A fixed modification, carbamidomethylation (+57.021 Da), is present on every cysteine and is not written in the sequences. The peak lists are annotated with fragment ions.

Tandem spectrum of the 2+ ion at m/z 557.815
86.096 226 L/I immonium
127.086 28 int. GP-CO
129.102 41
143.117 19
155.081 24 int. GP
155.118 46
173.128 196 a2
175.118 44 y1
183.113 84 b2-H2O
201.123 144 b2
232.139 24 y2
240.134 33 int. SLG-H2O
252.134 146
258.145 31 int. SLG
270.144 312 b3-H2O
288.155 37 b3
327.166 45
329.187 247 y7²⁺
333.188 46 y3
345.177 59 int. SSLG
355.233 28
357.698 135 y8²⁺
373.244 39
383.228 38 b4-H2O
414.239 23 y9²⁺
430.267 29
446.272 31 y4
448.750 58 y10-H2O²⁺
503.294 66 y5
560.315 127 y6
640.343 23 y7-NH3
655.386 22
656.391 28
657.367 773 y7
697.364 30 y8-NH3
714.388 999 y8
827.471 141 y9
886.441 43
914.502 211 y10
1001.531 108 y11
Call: LSSLGPGGLTGR [0.99]
Monoisotopic mass: 1113.6142 Da; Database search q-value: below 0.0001; Precursor neutral mass: 1113.615 Da

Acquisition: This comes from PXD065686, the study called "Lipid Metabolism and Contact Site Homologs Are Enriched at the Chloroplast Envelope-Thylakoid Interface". Sample organism: Lathyrus oleraceus. Sample conditions: material: chloroplast membrane fraction; extract: sucrose gradient membrane fraction, in-gel tryptic digest. The protease used was trypsin. Acquisition instrument: Orbitrap Eclipse.